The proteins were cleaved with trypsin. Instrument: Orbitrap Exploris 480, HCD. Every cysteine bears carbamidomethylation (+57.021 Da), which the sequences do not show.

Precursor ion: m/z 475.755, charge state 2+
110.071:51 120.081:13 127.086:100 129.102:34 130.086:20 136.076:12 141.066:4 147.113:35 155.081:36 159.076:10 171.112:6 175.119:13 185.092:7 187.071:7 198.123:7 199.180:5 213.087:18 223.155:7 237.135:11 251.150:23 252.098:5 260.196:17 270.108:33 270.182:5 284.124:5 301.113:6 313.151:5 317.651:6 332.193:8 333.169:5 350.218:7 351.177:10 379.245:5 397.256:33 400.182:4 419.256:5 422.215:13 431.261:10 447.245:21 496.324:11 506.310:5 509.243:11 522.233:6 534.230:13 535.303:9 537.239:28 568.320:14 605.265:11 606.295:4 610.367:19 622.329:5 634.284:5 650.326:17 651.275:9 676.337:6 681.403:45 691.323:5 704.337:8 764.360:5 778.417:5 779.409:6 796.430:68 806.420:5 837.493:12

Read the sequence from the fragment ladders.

Precursor (2+) at m/z 475.755: neutral mass 949.495 Da.

Reading from the C-terminal end, the y series starts at water plus a proton (19.018):
y1 147.113: +128.095 = K
y2 260.196: +113.083 = L/I
y3 397.256: +137.060 = H
y4 496.324: +99.068 = V
y5 610.367: +114.043 = N
y6 681.403: +71.036 = A
y7 796.430: +115.027 = D
From: last y ion; to: whole peptide (MH+); difference: 154.07 = tentatively G + P, order unknown

Take a proton (1.007) as the start and read the b series from the N-terminus:
b2 155.081: +154.074 = tentatively G + P, order unknown
b3 270.108: +115.027 = D

Putting the steps together: (154.074 Da)DANVHLK. This is not a full sequence. L is written for L/I.

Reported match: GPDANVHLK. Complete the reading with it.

- GP: calculated 154.074, observed 154.074
The peptide's calculated mass is 949.498 Da.

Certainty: 0.99
Identified fragments: 110.071 H immonium, 127.086 a2, 129.102 y1-H2O, 130.086 y1-NH3, 147.113 y1, 155.081 b2, 159.076 int(DA-CO), 185.092 int(PD-CO), 187.071 int(DA), 213.087 int(PD), 223.155 int(HL-CO), 237.135 int(VH), 251.150 int(HL), 252.098 b3-H2O, 260.196 y2, 270.108 b3, 284.124 int(PDA), 301.113 int(DAN), 350.218 int(VHL), 351.177 int(NVH), 379.245 y3-H2O, 397.256 y3, 400.182 int(DANV), 422.215 int(ANVH), 447.245 y8++, 496.324 y4, 610.367 y5, 681.403 y6, 778.417 y7-H2O, 779.409 y7-NH3, 796.430 y7